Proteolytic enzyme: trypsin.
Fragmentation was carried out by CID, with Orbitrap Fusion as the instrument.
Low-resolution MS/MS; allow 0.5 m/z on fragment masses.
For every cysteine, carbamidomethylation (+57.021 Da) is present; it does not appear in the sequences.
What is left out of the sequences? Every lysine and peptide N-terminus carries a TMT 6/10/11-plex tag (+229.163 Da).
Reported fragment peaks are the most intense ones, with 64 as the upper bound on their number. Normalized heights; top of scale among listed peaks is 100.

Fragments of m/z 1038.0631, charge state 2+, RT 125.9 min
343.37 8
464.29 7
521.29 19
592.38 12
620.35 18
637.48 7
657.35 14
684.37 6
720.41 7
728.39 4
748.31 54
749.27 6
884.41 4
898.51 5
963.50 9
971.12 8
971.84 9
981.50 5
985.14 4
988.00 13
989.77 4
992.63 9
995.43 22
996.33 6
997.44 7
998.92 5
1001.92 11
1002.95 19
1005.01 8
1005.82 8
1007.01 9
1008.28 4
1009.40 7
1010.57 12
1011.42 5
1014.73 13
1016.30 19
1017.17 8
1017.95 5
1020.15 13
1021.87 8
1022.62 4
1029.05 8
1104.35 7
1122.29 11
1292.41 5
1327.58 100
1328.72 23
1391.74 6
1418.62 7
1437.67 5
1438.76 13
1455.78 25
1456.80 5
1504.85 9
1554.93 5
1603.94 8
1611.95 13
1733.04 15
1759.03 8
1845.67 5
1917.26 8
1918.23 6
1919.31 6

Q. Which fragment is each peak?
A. 343.37 is y3; 684.37 is y6; 884.41 is y8; 971.84 is y9; 1327.58 is y12; 1455.78 is y13; 728.39 is y13++; 1554.93 is y14; 1611.95 is y15; 1759.03 is y16; 464.29 is b2; 521.29 is b3; 620.35 is b4; 748.31 is b5; 1005.82 is b7; 1391.74 is b11; 1504.85 is b12; 1603.94 is b13; 1733.04 is b14; 1437.67 is y13-H2O; 1438.76 is y13-NH3; 592.38 is a4; 720.41 is a5; 1029.05 is prec-H2O++; 749.27 is b5 M+1; 1328.72 is y12 M+1; 1456.80 is y13 M+1

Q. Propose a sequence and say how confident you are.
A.
1. SFGVQPCVSTVLVEPAR: 99%

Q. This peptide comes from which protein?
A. F-box only protein 30 (FBXO30, Q8TB52), residues 586 to 602.

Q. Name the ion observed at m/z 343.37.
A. The ion y3 gives the peak at m/z 343.37; it corresponds to the last 3 residues (PAR), charge 1+.